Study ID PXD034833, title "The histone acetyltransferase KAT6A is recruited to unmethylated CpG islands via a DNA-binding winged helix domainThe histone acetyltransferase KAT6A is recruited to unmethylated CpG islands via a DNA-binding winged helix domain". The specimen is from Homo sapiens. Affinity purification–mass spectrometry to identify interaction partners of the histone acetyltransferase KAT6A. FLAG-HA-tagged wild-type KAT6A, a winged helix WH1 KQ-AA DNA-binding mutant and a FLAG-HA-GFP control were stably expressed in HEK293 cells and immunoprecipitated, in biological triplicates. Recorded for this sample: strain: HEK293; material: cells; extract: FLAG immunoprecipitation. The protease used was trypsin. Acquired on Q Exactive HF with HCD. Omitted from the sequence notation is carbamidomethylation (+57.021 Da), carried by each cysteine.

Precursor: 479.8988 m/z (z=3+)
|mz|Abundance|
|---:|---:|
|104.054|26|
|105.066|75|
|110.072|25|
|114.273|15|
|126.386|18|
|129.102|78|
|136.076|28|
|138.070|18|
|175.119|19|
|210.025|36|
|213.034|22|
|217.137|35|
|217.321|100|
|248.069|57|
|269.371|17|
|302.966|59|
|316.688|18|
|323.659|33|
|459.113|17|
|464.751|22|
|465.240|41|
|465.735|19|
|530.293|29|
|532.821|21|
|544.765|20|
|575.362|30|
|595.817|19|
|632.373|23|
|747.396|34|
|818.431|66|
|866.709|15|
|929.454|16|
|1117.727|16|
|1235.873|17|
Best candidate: SCMLQADSEKLR, probability 99%
Modified residues: only the fixed ones; Molecular formula: C57H100N18O21S2; Precursor error: -0.4 ppm; Matched intensity: 34%; Backbone bonds with an ion: 6 of 11; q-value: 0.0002; Observed mass: 1436.675 Da; Order not shown by the fragments: S1-C2, L4-Q5, S8-L11
Fragment annotation: [(104.054, "imm. M"), (175.119, "y1"), (248.069, "b2"), (316.688, "y5++"), (464.751, "y8-H2O++"), (465.240, "y8-NH3++"), (530.293, "y9++"), (595.817, "y10++"), (632.373, "y5"), (747.396, "y6"), (818.431, "y7"), (929.454, "y8-NH3")]